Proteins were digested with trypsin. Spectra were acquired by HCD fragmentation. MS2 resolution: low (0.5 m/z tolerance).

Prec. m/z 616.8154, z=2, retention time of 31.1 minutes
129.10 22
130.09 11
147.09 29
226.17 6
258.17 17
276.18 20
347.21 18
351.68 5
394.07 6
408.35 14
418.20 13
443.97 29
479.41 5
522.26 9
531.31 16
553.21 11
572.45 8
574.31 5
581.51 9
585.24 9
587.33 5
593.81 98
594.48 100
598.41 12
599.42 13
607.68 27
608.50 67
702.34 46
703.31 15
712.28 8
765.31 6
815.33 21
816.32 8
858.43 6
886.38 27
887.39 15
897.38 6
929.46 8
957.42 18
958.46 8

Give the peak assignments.
129.10 [a1 or y1-H2O], 147.09 [y1], 226.17 [b2-H2O], 258.17 [y2-H2O], 276.18 [y2], 347.21 [y3], 351.68 [b7²⁺], 408.35 [b8²⁺], 418.20 [y4], 479.41 [b10²⁺], 531.31 [y5], 587.33 [b6], 607.68 [prec-H2O²⁺], 702.34 [b7], 703.31 [y7], 815.33 [b8], 816.32 [b8 isotope], 858.43 [a9], 886.38 [b9], 887.39 [b9 isotope], 929.46 [a10], 957.42 [b10], 958.46 [b10 isotope]

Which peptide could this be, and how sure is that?
* RSSQAGDIAAEK (confidence 0.99)

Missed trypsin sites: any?
1 left uncut: after R1.